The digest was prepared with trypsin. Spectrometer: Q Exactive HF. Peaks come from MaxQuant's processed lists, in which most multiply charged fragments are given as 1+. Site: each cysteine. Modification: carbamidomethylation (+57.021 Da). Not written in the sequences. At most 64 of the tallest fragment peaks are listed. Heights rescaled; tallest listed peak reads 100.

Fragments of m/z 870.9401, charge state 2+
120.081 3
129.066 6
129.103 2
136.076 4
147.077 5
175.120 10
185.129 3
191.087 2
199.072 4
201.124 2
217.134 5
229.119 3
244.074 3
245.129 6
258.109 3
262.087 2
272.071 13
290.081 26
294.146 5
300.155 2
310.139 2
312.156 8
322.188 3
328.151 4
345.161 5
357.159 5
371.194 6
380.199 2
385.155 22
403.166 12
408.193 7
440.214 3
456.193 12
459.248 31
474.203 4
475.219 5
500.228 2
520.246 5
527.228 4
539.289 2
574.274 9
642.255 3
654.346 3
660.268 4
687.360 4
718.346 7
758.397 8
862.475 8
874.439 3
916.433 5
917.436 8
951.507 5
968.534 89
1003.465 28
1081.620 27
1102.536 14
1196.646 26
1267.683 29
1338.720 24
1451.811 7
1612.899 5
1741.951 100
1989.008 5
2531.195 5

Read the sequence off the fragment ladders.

At charge 2+, a precursor m/z of 870.9401 gives a neutral mass of 1739.866 Da.

y ions: C-terminus first, starting mass water plus a proton (19.018):
y1 175.120: +156.102 = R
y2 322.188: +147.068 = F
y3 459.248: +137.060 = H
y4 574.274: +115.026 = D
y5 687.360: +113.086 = L/I
y6 758.397: +71.037 = A
y8 968.534: +210.137 = possibly L/I + P (order not shown)
y9 1081.620: +113.086 = L/I
y10 1196.646: +115.026 = D
y11 1267.683: +71.037 = A
y12 1338.720: +71.037 = A
y13 1451.811: +113.091 = L/I
Delta (MH+ - last y): 289.06 = possibly C(+57.02) + E (order not shown)

Stepping through the b ions from the N-terminus, beginning from a proton (1.007):
b2 290.081: +289.074 = possibly C(+57.02) + E (order not shown)
b3 403.166: +113.085 = L/I
b4 474.203: +71.037 = A
b(n) 660.268: +186.065 = possibly W, or A + D, or E + G (order not shown)

These steps get as far as (289.074 Da)LAADL(210.137 Da)ALDHFR, leaving the gaps open. L stands for leucine or isoleucine, which have the same mass.

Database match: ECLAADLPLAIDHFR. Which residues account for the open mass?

289.074 Da is EC(+57.02), whose residues add up to 289.073.
210.137 Da is PL, whose residues add up to 210.137.
The peptide's calculated mass is 1739.866 Da.

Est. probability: 0.99
Peak labels:
120.081 imm(F)
175.120 y1
185.129 LA internal
201.124 DL-CO internal
229.119 DL internal
258.109 AAD internal
262.087 a2
272.071 b2-H2O
290.081 b2
300.155 ADL internal
322.188 y2
345.161 CLA internal
371.194 LAAD internal
385.155 b3-H2O
403.166 b3
456.193 b4-H2O
459.248 y3
474.203 b4
527.228 b5-H2O
574.274 y4
642.255 b6-H2O
660.268 b6
687.360 y5
758.397 y6
951.507 y8-NH3
968.534 y8
1081.620 y9
1196.646 y10
1267.683 y11
1338.720 y12
1451.811 y13